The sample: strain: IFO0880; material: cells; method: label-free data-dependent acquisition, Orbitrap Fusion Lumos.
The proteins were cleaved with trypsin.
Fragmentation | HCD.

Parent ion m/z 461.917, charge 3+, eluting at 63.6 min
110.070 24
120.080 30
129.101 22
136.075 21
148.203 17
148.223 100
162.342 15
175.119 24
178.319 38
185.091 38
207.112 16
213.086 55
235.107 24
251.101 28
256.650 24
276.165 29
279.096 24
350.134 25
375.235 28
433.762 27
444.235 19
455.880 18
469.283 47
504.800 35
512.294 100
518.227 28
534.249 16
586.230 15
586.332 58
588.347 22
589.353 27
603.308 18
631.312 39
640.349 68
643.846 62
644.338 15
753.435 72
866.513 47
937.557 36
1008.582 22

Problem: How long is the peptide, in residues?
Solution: Residue count: 12.

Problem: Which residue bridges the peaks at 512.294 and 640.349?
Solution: A residue mass of 128.059, that of glutamine (Q), matches the observed gap of 128.055.

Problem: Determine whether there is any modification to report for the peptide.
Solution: No modification to report.

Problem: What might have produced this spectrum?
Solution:
#1 PDYAALLQHVTR (99%)

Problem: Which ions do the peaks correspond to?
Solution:
- immonium H, 110.070
- immonium Y, 136.075
- y1, 175.119
- a2, 185.091
- internal-YA-CO, 207.112
- b2, 213.086
- internal-YA, 235.107
- internal-DY-CO, 251.101
- y4++, 256.650
- y2, 276.165
- internal-DY, 279.096
- internal-DYA, 350.134
- y3, 375.235
- y7++, 433.762
- y8++, 469.283
- y9++, 504.800
- y4, 512.294
- b5, 518.227
- y10++, 586.332
- a6, 603.308
- b6, 631.312
- y5, 640.349
- y11++, 643.846
- y6, 753.435
- y7, 866.513
- y8, 937.557
- y9, 1008.582

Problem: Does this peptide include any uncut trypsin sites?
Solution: No missed sites.